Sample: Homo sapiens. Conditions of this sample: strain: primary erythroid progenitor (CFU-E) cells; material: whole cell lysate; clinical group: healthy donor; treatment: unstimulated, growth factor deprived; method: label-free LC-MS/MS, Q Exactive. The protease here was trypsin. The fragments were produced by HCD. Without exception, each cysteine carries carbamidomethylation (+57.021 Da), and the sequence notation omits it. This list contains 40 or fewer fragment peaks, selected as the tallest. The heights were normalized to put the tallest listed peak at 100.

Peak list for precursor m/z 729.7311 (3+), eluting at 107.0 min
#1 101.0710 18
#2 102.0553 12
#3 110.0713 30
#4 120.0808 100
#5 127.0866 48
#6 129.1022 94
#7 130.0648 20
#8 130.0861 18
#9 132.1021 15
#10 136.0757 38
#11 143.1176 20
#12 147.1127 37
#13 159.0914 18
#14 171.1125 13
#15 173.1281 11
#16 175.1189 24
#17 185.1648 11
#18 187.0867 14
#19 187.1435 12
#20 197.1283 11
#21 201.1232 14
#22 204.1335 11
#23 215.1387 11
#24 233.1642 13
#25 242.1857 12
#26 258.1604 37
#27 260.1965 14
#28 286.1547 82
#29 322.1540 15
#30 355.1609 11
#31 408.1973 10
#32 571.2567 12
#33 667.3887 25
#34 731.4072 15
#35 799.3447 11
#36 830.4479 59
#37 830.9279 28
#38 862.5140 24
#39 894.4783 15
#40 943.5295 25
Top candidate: VWIKPGAEQSFLYGNHVLK as its M+1 isotope (0.90)
Matched intensity: 65%
Cleavages seen: 7 of 18
Species: Homo sapiens
Precursor neutral mass: 2186.171 Da (M+1 peak)
Residues the ladder does not order: V1-W2, K4-F11, G14-V17
Annotated peaks: 120.0808 (Imm-F) | 129.1022 (y1-H2O) | 286.1547 (b2) | 830.4479 (y7) | 136.0757 (Imm-Y) | 258.1604 (a2) | 147.1127 (y1) | 110.0713 (Imm-H) | 667.3887 (y6) | 943.5295 (y8) | 130.0861 (y1-NH3) | 159.0914 (Imm-W) | 101.0710 (Imm-Q) | 894.4783 (y16++) | 260.1965 (y2) | 102.0553 (Imm-E) | 242.1857 (y2-H2O) | 355.1609 (internal PGAE) | 408.1973 (internal GNHV)